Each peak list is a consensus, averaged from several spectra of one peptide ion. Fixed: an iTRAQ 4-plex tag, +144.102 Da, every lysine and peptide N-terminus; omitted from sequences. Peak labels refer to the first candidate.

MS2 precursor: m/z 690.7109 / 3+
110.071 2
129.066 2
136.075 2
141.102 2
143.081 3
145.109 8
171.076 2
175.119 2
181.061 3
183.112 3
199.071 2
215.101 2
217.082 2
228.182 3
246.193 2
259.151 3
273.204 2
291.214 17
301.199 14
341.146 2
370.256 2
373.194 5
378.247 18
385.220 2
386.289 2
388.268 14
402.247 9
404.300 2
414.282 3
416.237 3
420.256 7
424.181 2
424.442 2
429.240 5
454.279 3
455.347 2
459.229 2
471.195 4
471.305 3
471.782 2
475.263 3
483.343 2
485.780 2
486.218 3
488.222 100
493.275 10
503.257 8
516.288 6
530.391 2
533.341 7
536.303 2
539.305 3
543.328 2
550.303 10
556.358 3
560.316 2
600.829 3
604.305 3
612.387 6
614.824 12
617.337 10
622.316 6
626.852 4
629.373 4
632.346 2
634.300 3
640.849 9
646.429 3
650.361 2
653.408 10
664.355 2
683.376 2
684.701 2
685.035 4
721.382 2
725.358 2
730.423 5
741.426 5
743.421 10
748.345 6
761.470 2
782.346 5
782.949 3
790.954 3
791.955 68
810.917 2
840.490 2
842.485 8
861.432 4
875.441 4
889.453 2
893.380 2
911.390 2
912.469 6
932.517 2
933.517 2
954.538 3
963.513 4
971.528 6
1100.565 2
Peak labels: y1 +R (175.119), y3 +NI (402.247), y4 +N (516.288), y5 +L (629.373), y6 +N (743.421), y7 +V (842.485), y8 +E (971.528), y9 +E (1100.565), y12^2 +PKL (791.955), b1 +N (259.151), b2 +N (373.194), b3 +D (488.222), b5^2 +PK (429.240), b6^2 +L (485.780), b7^2 +E (550.303), b8^2 +E (614.824), b9^2 +V (664.355), b10^2 +N (721.382), y3-NH3 (385.220), y12-H2O^2 (782.949), b3-NH3 (471.195), parent-H2O^3 (684.701), parent-NH3^3 (685.035), internal PK (370.256), internal KL (386.289), internal PKL (483.343), internal PKLE (612.387), internal PKLEE (741.426), internal PKLEEV (840.490), cleaved tag (145.109)
Best match: NNDPKLEEVNLNNIR
Reliability: 0.99
Modified residues: only the fixed ones
Elemental formula: C82[13C]6H148N26[15N]2O29
Theoretical neutral mass: 2069.1109 Da
Intensity explained: 52%
Bond coverage: 12 of 14
Order not fixed by the main ion series: P4-K5, N13-I14

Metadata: Material from Plasmodium falciparum was analysed. Spectra were acquired by HCD fragmentation.